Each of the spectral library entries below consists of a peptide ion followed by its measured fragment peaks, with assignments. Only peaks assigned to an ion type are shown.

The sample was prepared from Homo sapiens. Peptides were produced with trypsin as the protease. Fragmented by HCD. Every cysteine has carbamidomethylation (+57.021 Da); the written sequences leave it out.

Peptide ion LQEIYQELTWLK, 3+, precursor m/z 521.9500
136.076;100.0 [imm Y]
371.194;63.7 [b3]
242.151;48.2 [b2]
642.403;28.3 [y5-H2O]
484.278;26.8 [b4]
771.445;26.7 [y6-H2O]
129.103;23.6 [y1-H2O]
215.140;16.5 [LT internal]
225.124;14.9 [b2-NH3]
529.318;12.8 [y4-H2O]
292.131;12.5 [YQ internal]
260.199;11.0 [y2]
147.114;9.4 [y1]
534.260;9.2 [QEIY internal]
354.169;9.0 [b3-NH3]
197.130;8.5 [LT-H2O internal]
789.459;7.8 [y6]
258.110;7.3 [QE internal]
629.330;7.3 [b5-H2O]
900.500;6.8 [y7-NH3]
547.329;6.7 [y4]
899.501;6.4 [y7-H2O]
243.135;6.4 [EI internal]
288.136;3.9 [TW internal]
446.276;3.6 [y3]
1062.572;3.5 [y8-H2O]
240.100;3.4 [QE-H2O internal]
Confidence: fairly high

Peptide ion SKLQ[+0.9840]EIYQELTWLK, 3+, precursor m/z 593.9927
136.077;100.0 [imm Y]
700.393;49.6 [b6]
547.328;29.4 [y4]
900.482;29.0 [y7-NH3]
789.454;27.5 [y6]
446.279;14.7 [y3]
587.307;13.7 [b5]
292.130;12.9 [YQ internal]
129.103;12.1 [y1-H2O]
440.253;11.2 [b4-H2O]
917.519;9.9 [y7]
147.114;8.6 [y1]
260.198;7.9 [y2]
216.136;7.0 [b2]
243.135;6.0 [LQ[+0.9840] internal]
159.093;5.8 [imm W]
Confidence: high